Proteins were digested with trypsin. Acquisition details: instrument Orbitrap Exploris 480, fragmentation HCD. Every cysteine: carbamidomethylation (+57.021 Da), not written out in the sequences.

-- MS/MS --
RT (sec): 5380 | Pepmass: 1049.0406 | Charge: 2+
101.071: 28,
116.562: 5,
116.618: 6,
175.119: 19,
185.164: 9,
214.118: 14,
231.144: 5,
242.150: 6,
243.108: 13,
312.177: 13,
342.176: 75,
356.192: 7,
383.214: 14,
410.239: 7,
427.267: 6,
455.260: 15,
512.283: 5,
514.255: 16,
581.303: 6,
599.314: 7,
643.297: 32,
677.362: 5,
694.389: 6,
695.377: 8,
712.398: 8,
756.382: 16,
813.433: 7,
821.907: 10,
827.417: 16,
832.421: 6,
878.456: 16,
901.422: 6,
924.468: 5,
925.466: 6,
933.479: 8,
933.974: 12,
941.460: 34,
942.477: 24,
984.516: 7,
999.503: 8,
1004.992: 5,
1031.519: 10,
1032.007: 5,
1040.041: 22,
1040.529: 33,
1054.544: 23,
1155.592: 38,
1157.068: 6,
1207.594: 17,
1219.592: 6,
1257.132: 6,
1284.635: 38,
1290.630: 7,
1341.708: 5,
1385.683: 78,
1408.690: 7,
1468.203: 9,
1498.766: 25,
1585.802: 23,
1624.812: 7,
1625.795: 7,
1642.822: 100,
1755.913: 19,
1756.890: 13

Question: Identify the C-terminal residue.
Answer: It is arginine (R).

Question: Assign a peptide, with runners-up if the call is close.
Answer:
* VNQIGSLTETLNAIEMAHR (confident)

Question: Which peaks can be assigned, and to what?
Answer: 101.071 = Q immonium; 175.119 = y1; 214.118 = b2; 242.150 = int QI; 243.108 = int NQ; 312.177 = y2; 342.176 = b3; 356.192 = int NQI; 383.214 = y3; 427.267 = a4; 455.260 = b4; 512.283 = b5; 514.255 = y4; 581.303 = b6-H2O; 599.314 = b6; 643.297 = y5; 694.389 = b7-H2O; 695.377 = b7-NH3; 712.398 = b7; 756.382 = y6; 821.907 = y15++; 827.417 = y7; 878.456 = y16++; 924.468 = b9-H2O; 925.466 = b9-NH3; 933.479 = y17-H2O++; 933.974 = y17-NH3++; 941.460 = y8; 999.503 = y18++; 1040.041 = prec-H2O++; 1040.529 = prec-NH3++; 1054.544 = y9; 1155.592 = y10; 1284.635 = y11; 1341.708 = b13; 1385.683 = y12; 1498.766 = y13; 1585.802 = y14; 1624.812 = y15-H2O; 1625.795 = y15-NH3; 1642.822 = y15; 1755.913 = y16

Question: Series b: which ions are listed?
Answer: b2, b3, b4, b5, b6, b7 and b13.

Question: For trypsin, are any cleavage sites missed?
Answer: It has none.